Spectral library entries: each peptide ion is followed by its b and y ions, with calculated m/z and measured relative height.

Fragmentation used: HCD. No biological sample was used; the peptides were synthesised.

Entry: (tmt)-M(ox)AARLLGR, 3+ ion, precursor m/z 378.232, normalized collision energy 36
175.119 | 100 (y1)
232.140 | 76 (y2)
307.708 | 7 (y5^2)
338.194 | 3 (b4^2)
343.227 | 20 (y6^2)
345.224 | 91 (y3)
377.206 | 13 (b1)
378.746 | 74 (y7^2)

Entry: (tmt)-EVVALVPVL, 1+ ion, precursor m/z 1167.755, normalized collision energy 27
328.223 | 4 (y3)
359.213 | 4 (b1)
427.292 | 1 (y4)
458.281 | 8 (b2)
557.350 | 15 (b3)
628.387 | 25 (b4)
741.471 | 59 (b5)
840.539 | 100 (b6)
1036.660 | 1 (b8)

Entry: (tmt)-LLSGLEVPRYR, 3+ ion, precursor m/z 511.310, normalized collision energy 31
175.119 | 12 (y1)
296.172 | 15 (y4^2)
338.182 | 3 (y2)
343.254 | 8 (b1)
345.706 | 100 (y5^2)
410.227 | 3 (y6^2)
456.338 | 6 (b2)
466.769 | 1 (y7^2)
495.280 | 3 (y8^2)
538.796 | 6 (y9^2)
543.370 | 4 (b3)
591.336 | 18 (y4)
595.338 | 15 (y10^2)
597.874 | 8 (b9^2)
600.392 | 29 (b4)
679.406 | 7 (b10^2)
690.405 | 5 (y5)
713.476 | 22 (b5)
819.447 | 2 (y6)
842.518 | 56 (b6)
941.587 | 5 (b7)
1076.585 | 2 (y9)

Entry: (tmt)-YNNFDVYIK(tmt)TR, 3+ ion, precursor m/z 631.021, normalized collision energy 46
175.119 | 53 (y1)
276.167 | 13 (y2)
317.216 | 3 (y3^2)
373.758 | 3 (y4^2)
393.234 | 53 (b1)
455.290 | 6 (y5^2)
504.824 | 27 (y6^2)
507.276 | 47 (b2)
562.337 | 2 (y7^2)
621.319 | 61 (b3)
633.424 | 10 (y3)
635.871 | 2 (y8^2)
692.893 | 1 (y9^2)
746.509 | 13 (y4)
749.914 | 2 (y10^2)
768.388 | 11 (b4)
883.415 | 100 (b5)
909.572 | 18 (y5)
982.483 | 17 (b6)
1008.640 | 15 (y6)
1123.667 | 13 (y7)
1145.547 | 6 (b7)
1258.631 | 2 (b8)
1270.736 | 5 (y8)
1384.779 | 2 (y9)
1498.822 | 1 (y10)

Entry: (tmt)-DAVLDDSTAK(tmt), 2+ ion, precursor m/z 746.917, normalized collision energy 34
345.197 | 100 (b1)
376.276 | 68 (y1)
416.234 | 100 (b2)
447.313 | 38 (y2)
515.303 | 99 (b3)
548.361 | 17 (y3)
628.387 | 36 (b4)
635.393 | 92 (y4)
743.414 | 69 (b5)
750.419 | 62 (y5)
858.441 | 50 (b6)
865.446 | 30 (y6)
945.473 | 8 (b7)
978.531 | 33 (y7)
1046.520 | 7 (b8)
1077.599 | 10 (y8)
1117.557 | 5 (b9)
1148.636 | 12 (y9)

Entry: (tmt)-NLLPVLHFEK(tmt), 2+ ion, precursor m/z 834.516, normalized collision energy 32
344.213 | 18 (b1)
376.276 | 23 (y1)
451.768 | 2 (y5^2)
457.297 | 46 (b2)
505.318 | 11 (y2)
508.826 | 2 (b7^2)
549.829 | 9 (y7^2)
570.381 | 100 (b3)
606.371 | 2 (y8^2)
646.882 | 2 (b9^2)
652.387 | 20 (y3)
667.434 | 3 (b4)
766.502 | 15 (b5)
789.446 | 25 (y4)
879.586 | 15 (b6)
902.530 | 14 (y5)
1001.598 | 4 (y6)
1016.645 | 9 (b7)
1098.651 | 96 (y7)
1163.714 | 3 (b8)
1211.735 | 15 (y8)
1292.756 | 8 (b9)
1324.819 | 5 (y9)

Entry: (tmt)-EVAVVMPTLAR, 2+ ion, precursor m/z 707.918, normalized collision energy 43
175.119 | 81 (y1)
246.156 | 11 (y2)
359.213 | 100 (b1)
458.281 | 47 (b2)
460.288 | 2 (y4)
529.318 | 80 (b3)
557.341 | 21 (y5)
628.387 | 85 (b4)
688.381 | 11 (y6)
727.455 | 68 (b5)
787.449 | 13 (y7)
858.496 | 22 (b6)
886.518 | 9 (y8)
957.555 | 16 (y9)
1056.623 | 17 (y10)
1240.717 | 3 (b10)

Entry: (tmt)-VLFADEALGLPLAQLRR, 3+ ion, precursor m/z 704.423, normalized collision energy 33
175.119 | 53 (y1)
222.656 | 1 (y3^2)
286.685 | 2 (y4^2)
322.204 | 5 (y5^2)
329.239 | 42 (b1)
331.220 | 5 (y2)
378.746 | 1 (y6^2)
427.272 | 92 (y7^2)
442.323 | 35 (b2)
444.304 | 3 (y3)
483.814 | 11 (y8^2)
512.325 | 18 (y9^2)
568.867 | 13 (y10^2)
572.363 | 5 (y4)
589.391 | 34 (b3)
604.385 | 38 (y11^2)
643.400 | 10 (y5)
660.428 | 37 (b4)
668.907 | 96 (y12^2)
726.420 | 8 (y13^2)
756.484 | 7 (y6)
761.939 | 11 (y14^2)
775.455 | 100 (b5)
835.473 | 23 (y15^2)
853.537 | 77 (y7)
892.015 | 44 (y16^2)
904.498 | 72 (b6)
966.621 | 4 (y8)
969.075 | 22 (b16^2)
975.535 | 94 (b7)
1023.642 | 18 (y9)
1088.619 | 16 (b8)
1136.726 | 5 (y10)
1145.640 | 60 (b9)
1207.763 | 2 (y11)
1258.724 | 13 (b10)
1336.806 | 2 (y12)